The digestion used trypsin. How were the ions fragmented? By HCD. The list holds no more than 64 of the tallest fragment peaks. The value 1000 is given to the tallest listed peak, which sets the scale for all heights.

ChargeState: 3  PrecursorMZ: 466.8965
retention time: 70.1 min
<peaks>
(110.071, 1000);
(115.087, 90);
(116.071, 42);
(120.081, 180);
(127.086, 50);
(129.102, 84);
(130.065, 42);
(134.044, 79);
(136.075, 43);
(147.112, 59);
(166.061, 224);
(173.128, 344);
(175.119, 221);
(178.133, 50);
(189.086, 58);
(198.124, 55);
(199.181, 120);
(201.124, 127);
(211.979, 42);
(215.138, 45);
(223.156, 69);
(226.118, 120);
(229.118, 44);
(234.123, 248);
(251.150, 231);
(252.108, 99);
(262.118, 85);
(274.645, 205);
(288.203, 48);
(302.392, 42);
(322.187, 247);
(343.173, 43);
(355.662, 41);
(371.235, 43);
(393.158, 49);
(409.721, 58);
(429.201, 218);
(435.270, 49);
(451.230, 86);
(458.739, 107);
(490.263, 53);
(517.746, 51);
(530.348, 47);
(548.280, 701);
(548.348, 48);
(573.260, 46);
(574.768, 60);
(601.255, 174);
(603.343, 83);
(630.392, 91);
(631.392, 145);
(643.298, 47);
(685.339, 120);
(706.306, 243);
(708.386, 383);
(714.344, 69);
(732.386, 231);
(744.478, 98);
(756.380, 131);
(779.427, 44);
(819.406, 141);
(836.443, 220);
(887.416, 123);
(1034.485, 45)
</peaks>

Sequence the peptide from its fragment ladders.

In neutral form, the 3+ precursor at m/z 466.8965 has a mass of 1397.668 Da.

y ions, from the C-terminus, starting at water plus a proton (19.018):
y1 175.119: +156.101 = R
y2 322.187: +147.068 = F
y3 451.230: +129.043 = E
y4 548.280: +97.050 = P
y5 685.339: +137.059 = H
y6 756.380: +71.041 = A
y7 887.416: +131.036 = M
y8 1034.485: +147.069 = F
From the final y ion to the whole peptide (MH+): 364.19 = an open gap

Stepping through the b ions from the N-terminus, beginning from a proton (1.007):
b2 251.150: +250.143 = a gap that fits H + L/I (order open)
b(n) 643.298: +392.148 = an open gap
b(n) 714.344: +71.046 = A

b 251.150 plus y 1034.485 differs from the neutral mass plus two protons by 114.05 = N

From these steps alone: <250.143>NFMAHPEFR.

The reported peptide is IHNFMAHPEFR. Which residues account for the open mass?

- IH: calculated 250.143, observed 250.143
The peptide's calculated mass is 1397.666 Da.

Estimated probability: 0.99
Labelled peaks: 110.07 is imm. H, 120.08 is imm. F, 175.12 is y(1), 223.16 is a(2), 226.12 is y(3)++, 234.12 is int. NF-CO, 251.15 is b(2), 252.11 is int. HN, 262.12 is int. NF, 274.65 is y(4)++, 322.19 is y(2), 343.17 is y(5)++, 393.16 is int. NFM, 429.20 is y(10)+++, 451.23 is y(3), 517.75 is y(8)++, 548.28 is y(4), 574.77 is y(9)++, 643.30 is b(5), 685.34 is y(5), 714.34 is b(6), 756.38 is y(6), 887.42 is y(7), 1034.49 is y(8)